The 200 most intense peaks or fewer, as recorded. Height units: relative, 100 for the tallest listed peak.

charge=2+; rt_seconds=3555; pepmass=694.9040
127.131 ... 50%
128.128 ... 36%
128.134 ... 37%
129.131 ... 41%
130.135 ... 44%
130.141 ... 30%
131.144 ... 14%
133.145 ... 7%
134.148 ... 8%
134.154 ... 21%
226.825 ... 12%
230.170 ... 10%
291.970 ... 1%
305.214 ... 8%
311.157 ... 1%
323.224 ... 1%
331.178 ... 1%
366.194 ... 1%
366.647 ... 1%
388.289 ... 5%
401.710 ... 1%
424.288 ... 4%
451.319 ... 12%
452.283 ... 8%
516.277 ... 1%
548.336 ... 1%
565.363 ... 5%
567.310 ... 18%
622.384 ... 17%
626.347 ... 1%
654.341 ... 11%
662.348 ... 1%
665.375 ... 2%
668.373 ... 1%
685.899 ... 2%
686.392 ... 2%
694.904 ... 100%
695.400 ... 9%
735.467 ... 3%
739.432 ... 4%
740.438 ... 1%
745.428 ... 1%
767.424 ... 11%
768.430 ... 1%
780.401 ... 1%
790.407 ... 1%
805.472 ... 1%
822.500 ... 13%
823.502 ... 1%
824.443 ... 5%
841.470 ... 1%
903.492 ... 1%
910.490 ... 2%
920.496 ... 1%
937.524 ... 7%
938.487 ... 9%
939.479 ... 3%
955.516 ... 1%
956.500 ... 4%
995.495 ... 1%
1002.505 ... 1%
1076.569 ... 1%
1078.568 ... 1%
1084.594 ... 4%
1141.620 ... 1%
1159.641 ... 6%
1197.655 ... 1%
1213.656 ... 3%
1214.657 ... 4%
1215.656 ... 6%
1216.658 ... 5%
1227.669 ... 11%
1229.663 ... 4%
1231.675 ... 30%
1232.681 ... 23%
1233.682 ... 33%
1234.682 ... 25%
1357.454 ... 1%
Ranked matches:
  (tmtpro)-FDSLGNK(tmtpro) (confident, 99%)
Mods: a TMTpro tag on the N-terminus and a TMTpro tag on K7
Molecular formula: C50[13C]14H103N11[15N]4O18
Monoisotopic mass: 1387.7957 Da
Mass error: -1.6 ppm
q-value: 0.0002
Measured neutral mass: 1387.793 Da
Stretches of unproven order: none
Fragment matches:
ion	m/z
tag reporter	127.131
tag reporter	128.128
tag reporter	128.134
tag reporter	129.131
tag reporter	130.135
tag reporter	130.141
tag reporter	131.144
tag reporter	133.145
tag reporter	134.148
tag reporter	134.154
cleaved tag	305.214
a1	424.288
y1	451.319
b1	452.283
y2-NH3	548.336
y2	565.363
b2	567.310
y3	622.384
a3	626.347
b3	654.341
parent-H2O²⁺	685.899
parent-NH3²⁺	686.392
parent²⁺	694.904
parent²⁺ 13C	695.400
y4	735.467
a4	739.432
a4 13C	740.438
b4	767.424
b4 13C	768.430
y5-NH3	805.472
y5	822.500
y5 13C	823.502
b5	824.443
a6	910.490
y6	937.524
b6	938.487

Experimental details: Proteolysis: trypsin. The experiment used Orbitrap Fusion Lumos as its mass spectrometer.